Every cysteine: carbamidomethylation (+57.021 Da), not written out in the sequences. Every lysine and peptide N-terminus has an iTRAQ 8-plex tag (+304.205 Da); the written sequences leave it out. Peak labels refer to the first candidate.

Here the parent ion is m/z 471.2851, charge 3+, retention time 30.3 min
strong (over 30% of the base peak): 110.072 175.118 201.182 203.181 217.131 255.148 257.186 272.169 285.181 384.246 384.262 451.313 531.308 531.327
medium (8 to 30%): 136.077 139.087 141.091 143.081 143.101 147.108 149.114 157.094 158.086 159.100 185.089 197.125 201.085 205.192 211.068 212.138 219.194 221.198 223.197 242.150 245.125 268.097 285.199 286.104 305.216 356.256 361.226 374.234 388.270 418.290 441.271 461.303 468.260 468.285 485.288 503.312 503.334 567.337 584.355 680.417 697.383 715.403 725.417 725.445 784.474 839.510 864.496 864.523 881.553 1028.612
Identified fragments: 451.313: y1 +K | 784.474: y4 +SFV | 881.553: y5 +P | 441.271: y5++ | 531.308: b2 +EP | 715.403: b4 +PS | 680.417: y3-NH3 | 864.523: y5-NH3 | 697.383: b4-H2O | 503.312: a2
ID: EPPSFVK
Confidence: 0.95
PTMs: only the fixed ones
Explained intensity: 15%
Cleavages seen: 4 of 6
From protein: Titin (TTN, A0ABI8A553)
Organism: Felis catus

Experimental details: Sample origin: Felis catus. Experimental condition: time: 7 days post-infection. Peptides were produced with trypsin as the protease. The data come from TripleTOF 5600.